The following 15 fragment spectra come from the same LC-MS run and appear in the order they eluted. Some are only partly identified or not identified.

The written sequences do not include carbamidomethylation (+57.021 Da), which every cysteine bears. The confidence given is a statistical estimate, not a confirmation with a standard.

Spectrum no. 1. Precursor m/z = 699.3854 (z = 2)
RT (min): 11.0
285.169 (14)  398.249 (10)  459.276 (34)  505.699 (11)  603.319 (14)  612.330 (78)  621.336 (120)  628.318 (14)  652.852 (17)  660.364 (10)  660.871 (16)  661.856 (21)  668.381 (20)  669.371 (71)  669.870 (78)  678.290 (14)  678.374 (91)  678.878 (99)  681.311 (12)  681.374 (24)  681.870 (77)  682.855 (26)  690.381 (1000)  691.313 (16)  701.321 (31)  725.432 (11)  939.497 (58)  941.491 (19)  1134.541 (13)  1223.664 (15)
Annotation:
y3+ 459.276
y11++ 621.336
b3+ 398.249
b9+ 939.497
b11+ 1223.664
b11++ 612.330
y5-NH3+ 628.318
precursor-H2O++ 690.381
Match: RLQGQGIADQRR, 90%
Mass error: -6.1 ppm
Share of listed intensity explained: 65%
Bond coverage: 4 of 11
Residues the ladder does not order: L2-Q3, G4-D9, Q10-R11

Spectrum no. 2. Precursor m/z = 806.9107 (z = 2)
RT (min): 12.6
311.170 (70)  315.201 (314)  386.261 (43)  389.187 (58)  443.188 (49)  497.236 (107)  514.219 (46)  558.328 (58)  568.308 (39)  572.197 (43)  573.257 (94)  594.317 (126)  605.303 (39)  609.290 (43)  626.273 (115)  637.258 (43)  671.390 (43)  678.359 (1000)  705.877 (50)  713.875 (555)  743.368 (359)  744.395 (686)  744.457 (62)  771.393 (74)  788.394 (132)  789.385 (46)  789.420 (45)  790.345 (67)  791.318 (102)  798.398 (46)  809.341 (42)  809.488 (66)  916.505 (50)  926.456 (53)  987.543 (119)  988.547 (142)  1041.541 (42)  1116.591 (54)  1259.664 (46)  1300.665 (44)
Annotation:
y3+ 315.201
y6+ 558.328
y9+ 916.505
y10+ 987.543
y11+ 1116.591
y12++ 594.317
y14++ 678.359
y15++ 713.875
y16++ 771.393
b6+ 497.236
b7+ 626.273
b10+ 926.456
precursor-NH3++ 798.398
APAA internal 311.170
PAAEAK internal 568.308
y10+ 13C 988.547
Match: ADAPAAEAKTETAAPAK, 99%
Mass error: -2.2 ppm
Share of listed intensity explained: 56%
Bond coverage: 10 of 16
Residues the ladder does not order: P4-A5, K9-T10, T12-A14, P15-K17

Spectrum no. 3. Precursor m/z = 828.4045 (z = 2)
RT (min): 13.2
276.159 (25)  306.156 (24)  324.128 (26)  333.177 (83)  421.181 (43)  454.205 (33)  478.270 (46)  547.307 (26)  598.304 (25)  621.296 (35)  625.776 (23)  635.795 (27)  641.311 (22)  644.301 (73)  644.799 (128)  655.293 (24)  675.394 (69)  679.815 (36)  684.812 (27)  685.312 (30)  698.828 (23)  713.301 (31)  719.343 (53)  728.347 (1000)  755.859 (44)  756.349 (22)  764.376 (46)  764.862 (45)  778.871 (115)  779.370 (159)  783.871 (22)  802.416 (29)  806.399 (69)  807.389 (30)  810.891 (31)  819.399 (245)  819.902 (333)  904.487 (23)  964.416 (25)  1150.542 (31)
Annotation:
y2+ 276.159
y3+ 333.177
y5+ 547.307
y6+ 675.394
y8+ 904.487
y10+ 1150.542
y11++ 644.301
y12++ 679.815
y13++ 728.347
y14++ 778.871
b6+ 621.296
y11-NH3++ 635.795
y13-H2O++ 719.343
precursor-H2O++ 819.399
precursor-NH3++ 819.902
PAH internal 306.156
AHD internal 324.128
PAHD internal 421.181
y14++ 13C 779.370
Match: VTPAHDMNDKTLGEK, 99%
Mass error: -2.4 ppm
Share of listed intensity explained: 76%
Bond coverage: 11 of 14
Residues the ladder does not order: N8-D9, T11-L12, E14-K15

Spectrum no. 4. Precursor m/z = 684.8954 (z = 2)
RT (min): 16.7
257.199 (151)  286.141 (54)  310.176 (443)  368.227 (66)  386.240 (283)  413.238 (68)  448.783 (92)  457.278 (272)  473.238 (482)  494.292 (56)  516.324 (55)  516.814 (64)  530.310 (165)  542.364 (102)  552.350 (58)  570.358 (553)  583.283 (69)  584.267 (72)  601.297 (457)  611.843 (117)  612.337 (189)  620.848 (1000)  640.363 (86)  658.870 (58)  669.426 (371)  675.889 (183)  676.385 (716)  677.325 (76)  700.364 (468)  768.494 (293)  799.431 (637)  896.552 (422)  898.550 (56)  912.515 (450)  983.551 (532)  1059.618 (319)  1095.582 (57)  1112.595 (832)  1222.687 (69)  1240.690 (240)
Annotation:
y2+ 310.176
y3+ 473.238
y4+ 601.297
y5+ 700.364
y6+ 799.431
y7+ 912.515
y8+ 983.551
y9+ 1112.595
y10+ 1240.690
y10++ 620.848
b2+ 257.199
b3+ 386.240
b4+ 457.278
b5+ 570.358
b6+ 669.426
b7+ 768.494
b8+ 896.552
b8++ 448.783
b9+ 1059.618
b9++ 530.310
b10+ 1222.687
b10++ 611.843
y4-H2O+ 583.283
y4-NH3+ 584.267
y10-NH3++ 612.337
b3-H2O+ 368.227
b5-H2O+ 552.350
a5+ 542.364
precursor-H2O++ 675.889
precursor-NH3++ 676.385
EAIV internal 413.238
Match: KKEAIVVQYYK, 99%
Mass error: -3.7 ppm
Share of listed intensity explained: 95%
Bond coverage: 10 of 10
Residues the ladder does not order: none

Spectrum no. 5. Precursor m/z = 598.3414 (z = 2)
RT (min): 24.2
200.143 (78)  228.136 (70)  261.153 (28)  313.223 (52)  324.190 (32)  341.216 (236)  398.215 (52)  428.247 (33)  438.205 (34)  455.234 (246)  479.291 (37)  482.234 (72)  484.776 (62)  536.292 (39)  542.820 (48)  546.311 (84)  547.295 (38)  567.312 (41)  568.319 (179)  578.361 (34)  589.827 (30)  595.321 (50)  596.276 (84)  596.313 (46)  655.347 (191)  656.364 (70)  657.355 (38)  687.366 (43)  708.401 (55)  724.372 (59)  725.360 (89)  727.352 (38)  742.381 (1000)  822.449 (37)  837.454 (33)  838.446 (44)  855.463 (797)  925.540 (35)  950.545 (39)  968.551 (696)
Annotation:
y2+ 261.153
y3+ 398.215
y4+ 455.234
y5+ 568.319
y6+ 655.347
y7+ 742.381
y8+ 855.463
y9+ 968.551
y9++ 484.776
b2+ 228.136
b3+ 341.216
y4-NH3+ 438.205
y7-H2O+ 724.372
y7-NH3+ 725.360
y8-H2O+ 837.454
y8-NH3+ 838.446
y9-H2O+ 950.545
b3-NH3+ 324.190
a3+ 313.223
precursor-NH3++ 589.827
Match: NILISSLGHNK, 99%
Mass error: -3.2 ppm
Share of listed intensity explained: 80%
Bond coverage: 8 of 10
Residues the ladder does not order: N1-I2, N10-K11

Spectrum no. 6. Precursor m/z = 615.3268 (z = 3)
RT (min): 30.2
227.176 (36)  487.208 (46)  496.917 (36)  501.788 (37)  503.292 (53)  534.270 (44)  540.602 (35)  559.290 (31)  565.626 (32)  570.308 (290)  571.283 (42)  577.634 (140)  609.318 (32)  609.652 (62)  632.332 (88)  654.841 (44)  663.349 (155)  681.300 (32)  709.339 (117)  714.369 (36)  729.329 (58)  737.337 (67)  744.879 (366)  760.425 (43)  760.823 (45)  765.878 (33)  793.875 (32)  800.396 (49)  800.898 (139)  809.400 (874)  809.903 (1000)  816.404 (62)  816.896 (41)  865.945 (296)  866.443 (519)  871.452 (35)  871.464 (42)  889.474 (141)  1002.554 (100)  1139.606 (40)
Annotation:
y4+ 503.292
y5+ 632.332
y6+ 760.425
y7+ 889.474
y8+ 1002.554
y8++ 501.788
y9+ 1139.606
y9++ 570.308
y10++ 663.349
y11++ 744.879
y12++ 809.400
y13++ 865.945
y13+++ 577.634
b2+ 227.176
y7-H2O+ 871.464
y10-NH3++ 654.841
y12-H2O++ 800.396
y12-NH3++ 800.898
precursor-H2O+++ 609.318
precursor-NH3+++ 609.652
YWH internal 487.208
y12++ 13C 809.903
y13++ 13C 866.443
Match: LLEYWHIEKESIQR, 99%
Mass error: -2.3 ppm
Share of listed intensity explained: 85%
Bond coverage: 10 of 13
Residues the ladder does not order: S11-R14

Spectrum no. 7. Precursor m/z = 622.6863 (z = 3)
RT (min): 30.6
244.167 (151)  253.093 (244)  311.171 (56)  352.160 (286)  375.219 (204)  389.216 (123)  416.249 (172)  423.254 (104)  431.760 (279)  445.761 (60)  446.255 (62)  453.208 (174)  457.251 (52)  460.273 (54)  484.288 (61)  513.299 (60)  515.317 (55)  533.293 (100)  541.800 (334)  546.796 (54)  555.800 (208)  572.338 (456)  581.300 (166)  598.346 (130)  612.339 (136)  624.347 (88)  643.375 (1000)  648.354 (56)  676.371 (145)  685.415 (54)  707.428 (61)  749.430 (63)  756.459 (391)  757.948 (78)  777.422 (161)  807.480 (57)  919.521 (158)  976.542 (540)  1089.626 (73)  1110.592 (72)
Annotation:
y9+ 1110.592
y9++ 555.800
y10++ 612.339
b6+ 643.375
b7+ 756.459
b8+ 919.521
y9-H2O++ 546.796
y14-H2O++ 807.480
b10-H2O++ 572.338
Match: FSIVVPLYNKEKSVSR, 60%

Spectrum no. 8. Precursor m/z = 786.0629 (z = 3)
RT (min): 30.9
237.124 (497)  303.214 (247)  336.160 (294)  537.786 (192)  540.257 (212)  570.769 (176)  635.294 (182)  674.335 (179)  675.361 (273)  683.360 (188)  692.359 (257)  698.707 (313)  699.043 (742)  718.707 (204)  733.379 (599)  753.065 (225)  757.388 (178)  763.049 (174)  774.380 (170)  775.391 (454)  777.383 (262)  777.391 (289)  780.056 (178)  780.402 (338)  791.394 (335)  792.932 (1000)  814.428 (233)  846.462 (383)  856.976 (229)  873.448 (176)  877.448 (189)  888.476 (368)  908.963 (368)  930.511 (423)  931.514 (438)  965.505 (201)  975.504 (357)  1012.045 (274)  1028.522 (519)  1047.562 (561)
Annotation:
y6+ 674.335
y7+ 775.391
y8+ 888.476
y16++ 908.963
y17++ 965.505
y19+++ 718.707
b5+ 540.257
b10++ 570.769
b11++ 635.294
b14++ 791.394
b16++ 877.448
y7-H2O+ 757.388
precursor-H2O+++ 780.056
Match: AMSHIQETIEEAKLTAQQEAK, 90%
Mass error: -3.0 ppm
Share of listed intensity explained: 25%
Bond coverage: 9 of 20
Residues the ladder does not order: A1-M2, S3-H4, Q6-E10, A12-K13, Q17-K21

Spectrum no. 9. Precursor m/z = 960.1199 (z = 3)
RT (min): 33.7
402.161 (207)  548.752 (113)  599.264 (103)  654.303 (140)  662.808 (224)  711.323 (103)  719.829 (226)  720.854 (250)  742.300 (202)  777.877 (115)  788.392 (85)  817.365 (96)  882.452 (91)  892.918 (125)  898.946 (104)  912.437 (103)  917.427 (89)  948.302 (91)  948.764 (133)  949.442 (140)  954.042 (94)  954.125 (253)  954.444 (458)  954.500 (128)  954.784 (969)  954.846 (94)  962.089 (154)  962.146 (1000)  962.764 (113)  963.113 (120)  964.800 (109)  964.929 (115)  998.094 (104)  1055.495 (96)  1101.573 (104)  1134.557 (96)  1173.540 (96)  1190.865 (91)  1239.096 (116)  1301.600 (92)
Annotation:
y8+ 882.452
y13++ 720.854
y14++ 777.877
y22++ 1239.096
y25+++ 917.427
b4+ 402.161
b7+ 742.300
b10++ 548.752
b12++ 662.808
b13++ 719.829
b19++ 1055.495
b12-NH3++ 654.303
b13-NH3++ 711.323
precursor-H2O+++ 954.125
precursor-NH3+++ 954.444
precursor-NH3+++ 13C 954.784
Match: QTGDPNEPTREVNPNEFALDGSYSLK, 90%
Mass error: -1.3 ppm
Share of listed intensity explained: 51%
Bond coverage: 8 of 25
Residues the ladder does not order: T2-D4, P5-E7, P8-R10, E11-V12, P14-A18, D20-K26

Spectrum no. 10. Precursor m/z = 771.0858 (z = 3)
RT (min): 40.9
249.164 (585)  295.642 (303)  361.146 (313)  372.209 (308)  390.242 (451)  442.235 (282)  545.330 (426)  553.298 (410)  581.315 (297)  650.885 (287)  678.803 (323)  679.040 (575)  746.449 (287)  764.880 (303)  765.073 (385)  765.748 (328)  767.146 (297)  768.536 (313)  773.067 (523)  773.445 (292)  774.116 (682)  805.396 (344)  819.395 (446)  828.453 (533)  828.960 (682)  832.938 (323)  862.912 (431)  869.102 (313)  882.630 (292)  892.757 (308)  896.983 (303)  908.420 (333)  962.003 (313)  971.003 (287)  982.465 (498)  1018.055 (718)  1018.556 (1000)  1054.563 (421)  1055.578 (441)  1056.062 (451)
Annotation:
y5+ 545.330
y14++ 828.453
y15++ 896.983
y17++ 1018.055
y17+++ 679.040
b3+ 390.242
b6+ 819.395
b17++ 1054.563
y7-H2O+ 773.445
a2+ 249.164
precursor-H2O+++ 765.073
y14++ 13C 828.960
y17++ 13C 1018.556
Match: YILEHYTFLSRPVFIIDGK, 90%
Mass error: -2.5 ppm
Share of listed intensity explained: 42%
Bond coverage: 7 of 18
Residues the ladder does not order: Y1-I2, T7-F14, I15-D17, G18-K19

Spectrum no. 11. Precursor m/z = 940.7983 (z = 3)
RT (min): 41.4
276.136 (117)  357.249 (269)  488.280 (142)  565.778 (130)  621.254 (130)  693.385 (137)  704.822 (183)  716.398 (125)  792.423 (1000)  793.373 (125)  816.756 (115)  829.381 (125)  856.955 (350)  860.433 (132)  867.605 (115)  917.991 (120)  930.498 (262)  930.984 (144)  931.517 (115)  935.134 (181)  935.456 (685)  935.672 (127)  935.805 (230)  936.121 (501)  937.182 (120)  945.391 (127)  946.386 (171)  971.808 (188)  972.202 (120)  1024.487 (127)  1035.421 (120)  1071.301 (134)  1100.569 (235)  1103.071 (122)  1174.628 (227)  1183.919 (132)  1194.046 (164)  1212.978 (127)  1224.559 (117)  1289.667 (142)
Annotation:
y3+ 357.249
y6+ 716.398
y12++ 693.385
y14++ 792.423
y19++ 1100.569
y21+++ 816.756
b5+ 621.254
b17++ 1024.487
b8-NH3+ 945.391
precursor-NH3+++ 935.134
Match: ENETFQNVFQPTREEVVGDLMPLK, 90%
Mass error: -2.5 ppm
Share of listed intensity explained: 31%
Bond coverage: 7 of 23
Residues the ladder does not order: E1-E3, T4-F5, Q6-Q10, P11-T12, R13-V17, D19-M21, P22-K24

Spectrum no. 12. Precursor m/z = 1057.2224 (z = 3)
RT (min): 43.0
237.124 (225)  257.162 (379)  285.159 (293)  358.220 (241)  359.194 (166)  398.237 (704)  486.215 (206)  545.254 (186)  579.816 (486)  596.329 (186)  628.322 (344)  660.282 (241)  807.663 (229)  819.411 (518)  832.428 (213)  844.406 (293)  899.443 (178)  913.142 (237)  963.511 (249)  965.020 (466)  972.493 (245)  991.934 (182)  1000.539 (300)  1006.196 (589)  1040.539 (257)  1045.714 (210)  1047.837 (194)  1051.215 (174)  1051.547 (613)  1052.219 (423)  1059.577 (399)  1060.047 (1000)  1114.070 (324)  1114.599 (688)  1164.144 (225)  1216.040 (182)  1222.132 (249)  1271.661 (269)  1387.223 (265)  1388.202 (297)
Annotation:
y11++ 579.816
y19++ 965.020
y20++ 1000.539
y25++ 1271.661
b4+ 285.159
b5+ 398.237
b7+ 628.322
b9+ 844.406
a4+ 257.162
precursor-H2O+++ 1051.215
precursor-NH3+++ 1051.547
Match: GVGAITETDVNLASASDAIIIGFNVRPAGNAR, 60%

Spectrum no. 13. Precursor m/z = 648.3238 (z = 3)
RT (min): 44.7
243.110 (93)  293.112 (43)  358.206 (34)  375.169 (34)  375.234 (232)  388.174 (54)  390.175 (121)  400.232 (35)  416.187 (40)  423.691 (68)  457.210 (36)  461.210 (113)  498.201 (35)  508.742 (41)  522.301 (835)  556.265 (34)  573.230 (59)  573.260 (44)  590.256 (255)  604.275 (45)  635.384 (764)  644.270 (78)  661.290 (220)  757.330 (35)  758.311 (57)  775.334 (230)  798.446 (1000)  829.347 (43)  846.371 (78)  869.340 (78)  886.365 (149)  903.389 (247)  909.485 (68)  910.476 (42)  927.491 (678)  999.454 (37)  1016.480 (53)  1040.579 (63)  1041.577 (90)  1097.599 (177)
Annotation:
y3+ 375.234
y4+ 522.301
y5+ 635.384
y6+ 798.446
y7+ 927.491
y8+ 1040.579
y9+ 1097.599
b2+ 243.110
b3+ 390.175
b4+ 461.210
b5+ 590.256
b6+ 661.290
b7+ 775.334
b8+ 846.371
b9+ 903.389
b10+ 1016.480
y3-NH3+ 358.206
y7-H2O+ 909.485
y7-NH3+ 910.476
b5-NH3+ 573.230
b6-NH3+ 644.270
b7-H2O+ 757.330
b7-NH3+ 758.311
b8-NH3+ 829.347
b9-NH3+ 886.365
b10-NH3+ 999.454
EY internal 293.112
Match: NQFAEANAGLEYLFSLR, 99%
Mass error: -4.6 ppm
Share of listed intensity explained: 90%
Bond coverage: 13 of 16
Residues the ladder does not order: N1-Q2, S15-R17

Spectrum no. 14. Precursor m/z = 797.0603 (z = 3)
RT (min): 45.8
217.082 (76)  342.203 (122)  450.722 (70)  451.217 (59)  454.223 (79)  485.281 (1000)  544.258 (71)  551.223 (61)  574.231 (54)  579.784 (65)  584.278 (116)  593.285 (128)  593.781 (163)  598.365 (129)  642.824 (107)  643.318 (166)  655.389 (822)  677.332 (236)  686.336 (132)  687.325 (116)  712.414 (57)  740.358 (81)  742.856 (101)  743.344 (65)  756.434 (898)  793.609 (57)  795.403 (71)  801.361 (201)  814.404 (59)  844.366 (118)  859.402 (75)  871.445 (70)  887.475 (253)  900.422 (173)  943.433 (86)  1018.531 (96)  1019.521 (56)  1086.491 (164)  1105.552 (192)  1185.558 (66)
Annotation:
y4+ 485.281
y5+ 598.365
y6+ 655.389
y7+ 756.434
y8+ 887.475
y9+ 1018.531
y10+ 1105.552
b3+ 342.203
b6+ 687.325
b7+ 801.361
b8+ 900.422
b10+ 1086.491
b11+ 1185.558
Match: IEVTEDNVADVVSMMTGIPVNR, 99%
Mass error: -3.1 ppm
Share of listed intensity explained: 63%
Bond coverage: 13 of 21
Residues the ladder does not order: I1-V3, T4-D6, A9-D10, P19-R22

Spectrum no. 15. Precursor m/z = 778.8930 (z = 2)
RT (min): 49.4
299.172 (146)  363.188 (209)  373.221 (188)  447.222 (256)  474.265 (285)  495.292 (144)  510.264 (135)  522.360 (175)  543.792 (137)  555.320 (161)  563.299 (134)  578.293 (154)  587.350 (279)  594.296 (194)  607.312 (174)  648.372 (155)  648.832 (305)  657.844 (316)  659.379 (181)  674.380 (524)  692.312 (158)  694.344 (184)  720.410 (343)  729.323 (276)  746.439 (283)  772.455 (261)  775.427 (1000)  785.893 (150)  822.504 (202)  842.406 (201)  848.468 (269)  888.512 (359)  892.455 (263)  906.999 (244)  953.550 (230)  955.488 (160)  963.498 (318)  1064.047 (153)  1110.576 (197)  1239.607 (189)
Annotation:
y3+ 363.188
y5+ 563.299
y8+ 848.468
y9+ 963.498
y10+ 1110.576
y11+ 1239.607
b4+ 447.222
b5+ 594.296
Match: LGFEFDATISLSEK, 90%
Mass error: -3.6 ppm
Share of listed intensity explained: 18%
Bond coverage: 6 of 13
Residues the ladder does not order: L1-F3, A7-I9, S10-L11, S12-K14

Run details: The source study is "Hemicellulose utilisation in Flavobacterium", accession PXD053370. The origin of the sample is Flavobacterium sp. F52. Proteins were subjected to digestion with trypsin. Instrument: Orbitrap Fusion.